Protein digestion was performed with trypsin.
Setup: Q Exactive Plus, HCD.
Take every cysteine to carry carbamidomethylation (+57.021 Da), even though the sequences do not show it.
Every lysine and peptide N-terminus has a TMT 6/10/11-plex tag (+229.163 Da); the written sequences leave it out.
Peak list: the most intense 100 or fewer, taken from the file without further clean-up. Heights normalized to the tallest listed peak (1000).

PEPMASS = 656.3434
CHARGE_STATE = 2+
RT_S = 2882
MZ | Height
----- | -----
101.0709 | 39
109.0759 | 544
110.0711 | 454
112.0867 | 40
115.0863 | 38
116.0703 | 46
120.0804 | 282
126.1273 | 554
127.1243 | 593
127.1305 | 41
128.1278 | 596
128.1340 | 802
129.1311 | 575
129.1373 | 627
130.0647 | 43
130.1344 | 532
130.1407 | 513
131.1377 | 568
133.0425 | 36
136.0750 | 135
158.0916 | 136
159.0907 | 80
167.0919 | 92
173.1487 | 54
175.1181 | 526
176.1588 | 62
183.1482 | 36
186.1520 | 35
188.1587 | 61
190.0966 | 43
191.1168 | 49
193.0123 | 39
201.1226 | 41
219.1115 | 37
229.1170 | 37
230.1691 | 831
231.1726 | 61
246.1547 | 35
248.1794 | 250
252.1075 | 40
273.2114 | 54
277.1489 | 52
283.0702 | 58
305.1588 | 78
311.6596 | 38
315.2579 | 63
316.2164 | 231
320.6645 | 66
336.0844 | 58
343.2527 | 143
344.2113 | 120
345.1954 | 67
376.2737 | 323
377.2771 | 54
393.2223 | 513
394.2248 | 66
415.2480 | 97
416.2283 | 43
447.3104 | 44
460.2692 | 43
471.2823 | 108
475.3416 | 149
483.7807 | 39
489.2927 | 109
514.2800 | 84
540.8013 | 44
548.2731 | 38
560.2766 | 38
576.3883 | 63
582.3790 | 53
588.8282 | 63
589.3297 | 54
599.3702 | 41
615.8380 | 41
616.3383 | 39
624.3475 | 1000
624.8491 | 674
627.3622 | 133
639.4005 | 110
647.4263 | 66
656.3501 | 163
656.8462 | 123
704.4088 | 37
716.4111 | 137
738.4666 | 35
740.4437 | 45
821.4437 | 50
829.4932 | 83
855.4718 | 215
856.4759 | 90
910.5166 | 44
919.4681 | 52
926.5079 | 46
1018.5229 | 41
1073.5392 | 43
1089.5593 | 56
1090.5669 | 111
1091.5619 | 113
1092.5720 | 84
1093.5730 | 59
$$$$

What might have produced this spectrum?
NM[+15.9949]SIIDAFR
Match confidence: 90%

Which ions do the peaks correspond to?
| m/z | ion |
|---|---|
| 624.3475 | precursor-64(2+) |
| 230.1691 | cleaved tag |
| 128.1340 | reporter |
| 624.8491 | precursor-64(2+) iso1 |
| 129.1373 | reporter |
| 128.1278 | reporter |
| 127.1243 | reporter |
| 129.1311 | reporter |
| 131.1377 | reporter |
| 126.1273 | reporter |
| 130.1344 | reporter |
| 175.1181 | y1 |
| 130.1407 | reporter |
| 393.2223 | y3 |
| 120.0804 | F immonium |
| 316.2164 | a1 |
| 855.4718 | b6-64 |
| 656.3501 | precursor(2+) |
| 716.4111 | y6-18 |
| 158.0916 | y1-17 |
| 627.3622 | b4-64 |
| 656.8462 | precursor(2+) iso1 |
| 344.2113 | b1 |
| 856.4759 | b6-64 iso1 |
| 514.2800 | b3-64 |
| 305.1588 | y2-17 |
| 394.2248 | y3 iso1 |
| 231.1726 | cleaved tag iso1 |
| 919.4681 | b6 |
| 821.4437 | y7 |
| 926.5079 | b7-64 |
| 740.4437 | b5-64 |
| 127.1305 | reporter |
| 112.0867 | R-17 immonium |

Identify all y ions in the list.
y1, y3 and y7.

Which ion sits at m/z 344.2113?
The ion b1 gives the peak at m/z 344.2113; it corresponds to the first residue (N), charge 1+.

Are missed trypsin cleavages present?
No missed sites.

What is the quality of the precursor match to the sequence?
The mass error is -10.1 ppm, as the calculated m/z is 656.3501.